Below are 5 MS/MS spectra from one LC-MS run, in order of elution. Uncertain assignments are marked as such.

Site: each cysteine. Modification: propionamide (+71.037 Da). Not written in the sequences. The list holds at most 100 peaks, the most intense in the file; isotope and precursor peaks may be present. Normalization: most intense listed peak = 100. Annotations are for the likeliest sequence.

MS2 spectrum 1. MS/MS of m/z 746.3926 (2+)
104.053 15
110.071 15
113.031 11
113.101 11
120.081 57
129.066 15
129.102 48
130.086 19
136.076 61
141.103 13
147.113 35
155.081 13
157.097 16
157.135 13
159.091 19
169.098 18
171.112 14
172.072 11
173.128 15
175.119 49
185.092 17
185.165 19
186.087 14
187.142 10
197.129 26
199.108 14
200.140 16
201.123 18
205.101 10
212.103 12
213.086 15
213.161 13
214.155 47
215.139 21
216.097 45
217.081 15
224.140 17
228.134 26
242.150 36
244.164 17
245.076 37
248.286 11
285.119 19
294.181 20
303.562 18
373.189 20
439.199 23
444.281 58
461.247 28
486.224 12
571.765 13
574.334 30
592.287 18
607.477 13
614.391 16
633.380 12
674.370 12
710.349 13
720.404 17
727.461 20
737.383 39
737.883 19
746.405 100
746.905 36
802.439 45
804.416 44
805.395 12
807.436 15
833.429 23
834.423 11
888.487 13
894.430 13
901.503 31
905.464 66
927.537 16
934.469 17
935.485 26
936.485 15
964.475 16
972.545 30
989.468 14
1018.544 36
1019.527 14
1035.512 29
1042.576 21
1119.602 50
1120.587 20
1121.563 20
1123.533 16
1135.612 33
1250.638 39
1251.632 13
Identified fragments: 175.119 y1 +R, 461.247 y4 +SQA, 574.334 y5 +L, 804.416 y7 +SE[Methyl], 905.464 y8 +T, 1018.544 y9 +L, 1119.602 y10 +T, 1250.638 y11 +M, 242.150 b2 +QL, 373.189 b3 +M, 224.140 b2-H2O, 214.155 a2, 737.383 precursor-H2O^2+, 104.053 imm(M), 737.883 precursor-H2O^2+ isotope, 1251.632 y11 isotope
Proposed sequence: QLMTLTSE[Methyl]LSQAR - 0.90
Modified residues: methylation on E8
Precursor error: -3.8 ppm
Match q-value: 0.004
Organism: Bos taurus
Measured neutral mass: 1490.771 Da
Residues whose order the peaks leave open: Q1-L2, S7-E8, S10-A12

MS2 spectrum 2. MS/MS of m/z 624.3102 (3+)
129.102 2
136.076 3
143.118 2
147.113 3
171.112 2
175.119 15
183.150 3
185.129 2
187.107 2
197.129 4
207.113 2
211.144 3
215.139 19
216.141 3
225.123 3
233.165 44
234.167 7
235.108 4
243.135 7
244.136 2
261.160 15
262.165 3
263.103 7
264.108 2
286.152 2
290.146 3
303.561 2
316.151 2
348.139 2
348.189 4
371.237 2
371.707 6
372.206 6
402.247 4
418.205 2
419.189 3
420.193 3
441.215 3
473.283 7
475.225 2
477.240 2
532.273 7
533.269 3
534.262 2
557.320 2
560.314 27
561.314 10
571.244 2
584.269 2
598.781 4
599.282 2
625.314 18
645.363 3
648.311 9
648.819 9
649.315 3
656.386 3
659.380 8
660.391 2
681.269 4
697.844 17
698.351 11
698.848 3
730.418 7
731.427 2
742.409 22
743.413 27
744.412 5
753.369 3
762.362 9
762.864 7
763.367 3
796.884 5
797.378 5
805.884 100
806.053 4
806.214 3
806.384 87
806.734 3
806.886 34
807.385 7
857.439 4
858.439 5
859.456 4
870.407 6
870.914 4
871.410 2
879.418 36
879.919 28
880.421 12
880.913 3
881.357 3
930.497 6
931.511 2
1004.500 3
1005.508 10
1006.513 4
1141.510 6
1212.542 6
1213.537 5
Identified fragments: 175.119 y1 +R, 402.247 y3 +VQ, 473.283 y4 +A, 560.314 y5 +S, 659.380 y6 +V, 730.418 y7 +A, 859.456 y8 +E, 930.497 y9 +A, 534.262 y10^2+ +D[Cation:Na], 598.781 y11^2+ +E, 648.311 y12^2+ +V, 697.844 y13^2+ +V, 762.362 y14^2+ +E, 805.884 y15^2+ +S, 879.418 y16^2+ +F, 261.160 b2 +IF, 348.189 b3 +S, 477.240 b4 +E, 1141.510 b10, 1212.542 b11 +A, 286.152 y2-NH3, 753.369 y14-H2O^2+, 796.884 y15-H2O^2+, 870.407 y16-H2O^2+, 233.165 a2, 143.118 int(AV-CO), 171.112 int(AV), 187.107 int(VS), 207.113 int(FS-CO), 235.108 int(FS), 316.151 int(SEV), 234.167 a2 isotope, 262.165 b2 isotope, 561.314 y5 isotope, 599.282 y11^2+ isotope, 648.819 y12^2+ isotope, 649.315 y12^2+ 2nd isotope, 698.351 y13^2+ isotope, 698.848 y13^2+ 2nd isotope, 731.427 y7 isotope, 762.864 y14^2+ isotope, 763.367 y14^2+ 2nd isotope, 797.378 y15-H2O^2+ isotope, 806.384 y15^2+ isotope, 806.886 y15^2+ 2nd isotope, 807.385 y15^2+ 3rd isotope, 870.914 y16-H2O^2+ isotope, 871.410 y16-H2O^2+ 2nd isotope, 879.919 y16^2+ isotope, 880.421 y16^2+ 2nd isotope, 1213.537 b11 isotope
Proposed sequence: IFSEVVEDAEAVSAVQR with a sodium ion in place of a proton (+21.982 Da) (unlocalised) - 0.90
Organism: Bos taurus
Measured neutral mass: 1869.909 Da

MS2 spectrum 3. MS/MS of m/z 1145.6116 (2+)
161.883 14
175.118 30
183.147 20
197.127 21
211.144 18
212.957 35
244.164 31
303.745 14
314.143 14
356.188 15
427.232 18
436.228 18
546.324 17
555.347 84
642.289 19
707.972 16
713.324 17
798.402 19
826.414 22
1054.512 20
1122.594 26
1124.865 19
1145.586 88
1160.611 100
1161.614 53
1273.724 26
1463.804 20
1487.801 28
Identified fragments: 244.164 y2 +PK, 555.347 y5 +PLT, 1463.804 y13, 211.144 b2 +IP, 642.289 b6, 713.324 b7 +A, 826.414 b8 +L, 1054.512 b10 +LD, 183.147 a2
Proposed sequence: IPMGQDALLDLSFAYVPLTPK with an M+1 precursor - 0.90
Modified residues: none
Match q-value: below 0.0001
Organism: Bos taurus
Measured neutral mass: 2289.209 Da (M+1 peak)
Residues whose order the peaks leave open: I1-P2, M3-D6, L9-D10, L11-V16, P17-T19, P20-K21

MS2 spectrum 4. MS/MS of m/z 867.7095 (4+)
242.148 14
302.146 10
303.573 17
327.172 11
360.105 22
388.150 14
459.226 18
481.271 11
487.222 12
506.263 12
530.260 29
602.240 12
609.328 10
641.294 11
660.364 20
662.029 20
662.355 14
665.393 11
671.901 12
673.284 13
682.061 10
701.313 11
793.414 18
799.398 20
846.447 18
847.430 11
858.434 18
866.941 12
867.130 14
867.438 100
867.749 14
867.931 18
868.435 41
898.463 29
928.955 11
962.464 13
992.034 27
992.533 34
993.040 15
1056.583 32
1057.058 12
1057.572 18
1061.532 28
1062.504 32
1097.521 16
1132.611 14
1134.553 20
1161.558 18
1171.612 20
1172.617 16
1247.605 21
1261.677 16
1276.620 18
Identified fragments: 660.364 y6, 846.447 y7 +W, 1056.583 y9 +PI, 1171.612 y10 +D, 793.414 y14^2+, 481.271 b5, 609.328 b6 +Q, 1261.677 b13, 662.355 y12-H2O^2+, 302.146 int(PFG), 530.260 int(PFGID), 665.393 int(PVLQLN), 1172.617 y10 isotope
Proposed sequence: GNPVLQLNPAVTGVFGGPYPFGIDPIWNIATNK with an M+1 precursor - 0.85
Modified residues: none
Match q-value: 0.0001
Organism: Bos taurus
Measured neutral mass: 3466.809 Da (M+1 peak)
Residues whose order the peaks leave open: G1-L5, L7-G13, V14-Y19, P20-I23, P25-I26, N28-K33

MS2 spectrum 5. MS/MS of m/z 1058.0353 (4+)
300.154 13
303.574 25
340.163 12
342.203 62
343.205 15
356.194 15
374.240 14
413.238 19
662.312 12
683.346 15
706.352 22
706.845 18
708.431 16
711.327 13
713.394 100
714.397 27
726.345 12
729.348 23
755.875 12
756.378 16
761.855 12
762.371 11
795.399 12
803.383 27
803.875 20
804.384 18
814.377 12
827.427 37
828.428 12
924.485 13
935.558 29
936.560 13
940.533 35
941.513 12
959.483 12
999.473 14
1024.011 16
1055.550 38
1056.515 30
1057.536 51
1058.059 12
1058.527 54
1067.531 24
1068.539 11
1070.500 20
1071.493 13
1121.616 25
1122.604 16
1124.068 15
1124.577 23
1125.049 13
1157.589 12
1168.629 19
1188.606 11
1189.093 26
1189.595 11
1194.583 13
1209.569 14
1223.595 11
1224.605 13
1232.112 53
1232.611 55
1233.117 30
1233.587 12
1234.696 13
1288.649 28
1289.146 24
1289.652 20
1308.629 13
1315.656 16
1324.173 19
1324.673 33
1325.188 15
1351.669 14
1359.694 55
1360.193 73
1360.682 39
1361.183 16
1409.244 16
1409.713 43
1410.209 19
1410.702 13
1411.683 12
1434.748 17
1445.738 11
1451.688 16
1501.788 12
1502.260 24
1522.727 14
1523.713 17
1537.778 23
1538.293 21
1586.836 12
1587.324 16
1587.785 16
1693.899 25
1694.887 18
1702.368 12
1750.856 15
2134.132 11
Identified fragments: 374.240 y3 +INK, 713.394 y6 +PQN, 827.427 y7 +N, 940.533 y8 +L, 1055.550 y9 +D, 1168.629 y10 +L, 1693.899 y15, 959.483 y17^2+ +SH, 1024.011 y18^2+ +E, 1067.531 y19^2+ +S, 1124.068 y20^2+ +I, 1188.606 y21^2+ +E, 1232.112 y22^2+ +S, 1288.649 y23^2+ +L, 1324.173 y24^2+ +A, 1359.694 y25^2+ +A, 1409.244 y26^2+ +V, 1502.260 y28^2+ +N[Deamidated]A, 1537.778 y29^2+ +A, 1702.368 y32^2+ +MVV, 1750.856 y33^2+ +P, 342.203 b3 +DLI, 413.238 b4 +A, 729.348 b7 +DSN, 1587.785 b31^2+, 1223.595 y22-NH3^2+, 1315.656 y24-NH3^2+, 711.327 b7-H2O, 1209.569 b12-NH3, 1308.629 b26-NH3^2+, 1522.727 b30-NH3^2+, 300.154 int(IAD), 340.163 int(NPQ), 356.194 int(QNI), 343.205 b3 isotope, 714.397 y6 isotope, 828.428 y7 isotope, 1124.577 y20^2+ isotope, 1232.611 y22^2+ isotope, 1233.117 y22^2+ 2nd isotope, 1289.146 y23^2+ isotope, 1289.652 y23^2+ 2nd isotope, 1324.673 y24^2+ isotope, 1360.193 y25^2+ isotope
Proposed sequence: DLIADSNPMVVAN[Deamidated]AVAALSEISESHPNSNLLDLNPQNINK - 0.20; or DLIADSNPMVVANAVAALSEISESHPNSNLLDLNPQNINK with an M+1 precursor - 0.15
Measured neutral mass: 4228.112 Da

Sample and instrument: The sample was obtained from Bos taurus. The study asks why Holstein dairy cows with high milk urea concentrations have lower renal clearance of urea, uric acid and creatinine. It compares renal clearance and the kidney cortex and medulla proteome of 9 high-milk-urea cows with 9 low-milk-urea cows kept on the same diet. Sample details: strain: German Holstein; material: kidney cortex and medulla; medium: total mixed ration, 15% crude protein. Peptides were produced with trypsin as the protease. Spectra were acquired on Q Exactive HF.